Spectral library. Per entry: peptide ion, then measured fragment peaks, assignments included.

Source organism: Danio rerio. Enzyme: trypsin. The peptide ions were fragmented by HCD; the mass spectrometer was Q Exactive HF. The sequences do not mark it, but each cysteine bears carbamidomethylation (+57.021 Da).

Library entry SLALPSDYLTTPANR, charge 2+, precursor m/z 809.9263
147.076 8
159.092 6
173.128 18 a2
174.155 7
201.123 38 b2
243.136 7
249.362 6
262.120 8
272.160 83 b3
290.111 7
303.977 29
357.253 7
457.253 19 y4
457.628 6
558.299 14 y5
617.810 31 y11^2
618.302 10
631.315 6
659.352 17 y6
690.887 8
703.314 8
716.620 7
772.431 11 y7
773.737 6
878.391 7
935.495 11 y8
1050.531 9 y9
1234.608 100 y11
1241.595 9
Match probability: 0.99